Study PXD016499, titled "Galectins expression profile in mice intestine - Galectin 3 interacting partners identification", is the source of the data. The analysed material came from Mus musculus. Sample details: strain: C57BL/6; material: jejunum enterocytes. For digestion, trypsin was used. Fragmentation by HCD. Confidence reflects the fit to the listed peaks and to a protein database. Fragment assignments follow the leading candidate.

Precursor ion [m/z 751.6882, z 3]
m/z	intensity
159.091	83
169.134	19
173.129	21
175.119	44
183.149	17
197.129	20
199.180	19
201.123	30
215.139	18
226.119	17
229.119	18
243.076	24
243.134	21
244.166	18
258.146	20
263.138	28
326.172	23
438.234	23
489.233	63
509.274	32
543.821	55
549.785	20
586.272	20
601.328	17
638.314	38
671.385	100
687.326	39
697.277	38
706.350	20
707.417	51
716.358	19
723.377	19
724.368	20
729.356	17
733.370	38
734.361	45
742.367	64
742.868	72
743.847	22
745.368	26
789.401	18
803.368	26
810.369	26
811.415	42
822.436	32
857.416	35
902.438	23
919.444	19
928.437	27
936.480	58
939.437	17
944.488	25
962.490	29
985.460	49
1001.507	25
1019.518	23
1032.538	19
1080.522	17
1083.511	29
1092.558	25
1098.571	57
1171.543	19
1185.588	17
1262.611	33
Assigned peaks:
y1	175.119
y7	671.385
y9	944.488
y10	1001.507
y11	1098.571
y11++	549.785
y12	1185.588
b6	697.277
b7	810.369
int(PGA)	226.119
immonium W	159.091
Proposed peptide: [Delta:H(2)C(2)]-NQQDGQLEESPGSWPGAGTIR
Est. probability: 30%
Precursor neutral mass: 2252.043 Da